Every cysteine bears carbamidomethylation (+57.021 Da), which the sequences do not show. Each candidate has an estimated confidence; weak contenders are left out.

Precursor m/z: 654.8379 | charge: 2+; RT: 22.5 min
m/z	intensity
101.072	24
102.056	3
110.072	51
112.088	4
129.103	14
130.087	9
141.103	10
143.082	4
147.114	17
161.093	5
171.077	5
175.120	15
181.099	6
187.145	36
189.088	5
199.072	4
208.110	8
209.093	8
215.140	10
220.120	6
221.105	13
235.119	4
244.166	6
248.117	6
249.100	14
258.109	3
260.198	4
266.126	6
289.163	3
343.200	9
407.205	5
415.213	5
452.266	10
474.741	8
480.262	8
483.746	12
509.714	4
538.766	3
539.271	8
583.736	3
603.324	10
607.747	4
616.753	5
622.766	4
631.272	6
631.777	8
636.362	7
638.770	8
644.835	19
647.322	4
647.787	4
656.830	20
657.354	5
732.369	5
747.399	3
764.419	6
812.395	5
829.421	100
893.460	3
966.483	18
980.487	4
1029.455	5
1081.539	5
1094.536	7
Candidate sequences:
  TIQHPESQVNR [firm]
Mods: none
Monoisotopic mass: 1307.6582 Da
Precursor mass error: +2.3 ppm
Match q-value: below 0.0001
Protein: Target of rapamycin complex subunit LST8 (CAALFM_CR06090WA, Q59V90)
Protein's organism: Candida albicans
Order not fixed by the main ion series: T1-I2, S7-V9
Marked peaks:
* 829.421 = y7
* 110.072 = H immonium
* 187.145 = a2
* 101.072 = Q immonium
* 966.483 = y8
* 175.120 = y1
* 483.746 = y8 2+
* 215.140 = b2
* 603.324 = y5
* 452.266 = a4
* 343.200 = b3
* 474.741 = y8-H2O 2+
* 480.262 = b4
* 1094.536 = y9
* 266.126 = int(QH)
* 415.213 = y7 2+
* 732.369 = y6
* 812.395 = y7-NH3
* 112.088 = R-NH3 immonium
* 235.119 = int(HP)
* 102.056 = E immonium
* 289.163 = y2
* 538.766 = y9-H2O 2+

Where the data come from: organism=Candida albicans. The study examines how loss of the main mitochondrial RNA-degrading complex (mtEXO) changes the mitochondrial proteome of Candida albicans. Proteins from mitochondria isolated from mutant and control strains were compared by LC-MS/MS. Sample conditions: material: isolated mitochondria; extract: FASP trypsin digest. The digesting enzyme was trypsin. Fragmentation: HCD; instrument: LTQ Orbitrap Elite.